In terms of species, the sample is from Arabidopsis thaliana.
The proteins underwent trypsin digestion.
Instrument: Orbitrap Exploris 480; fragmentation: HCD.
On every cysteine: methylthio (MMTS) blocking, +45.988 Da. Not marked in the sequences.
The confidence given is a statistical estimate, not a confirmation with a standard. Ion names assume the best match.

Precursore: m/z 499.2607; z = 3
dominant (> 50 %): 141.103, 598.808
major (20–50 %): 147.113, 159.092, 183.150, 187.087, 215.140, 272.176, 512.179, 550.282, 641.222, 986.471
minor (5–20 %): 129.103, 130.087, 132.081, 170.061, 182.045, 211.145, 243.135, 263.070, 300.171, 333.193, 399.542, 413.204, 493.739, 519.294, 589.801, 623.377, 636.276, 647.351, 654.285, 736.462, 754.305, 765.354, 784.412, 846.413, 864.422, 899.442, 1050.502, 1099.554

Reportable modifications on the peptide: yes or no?
Modifications to report: none.

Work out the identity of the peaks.
147.113 -> y1 +K | 333.193 -> y2 +W | 519.294 -> y4 +SV | 647.351 -> y5 +Q | 784.412 -> y6 +H | 899.442 -> y7 +D | 986.471 -> y8 +S | 493.739 -> y8^2 | 1099.554 -> y9 +L | 550.282 -> y9^2 | 598.808 -> y10^2 +P | 399.542 -> y10^3 | 300.171 -> b2 +LW | 129.103 -> y1-H2O | 130.087 -> y1-NH3 | 589.801 -> y10-H2O^2 | 272.176 -> a2 | 183.150 -> internal-PL-CO | 211.145 -> internal-PL | 413.204 -> internal-PLSD | 159.092 -> Imm-W

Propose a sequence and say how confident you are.
LWPLSDHQSVWK [99%]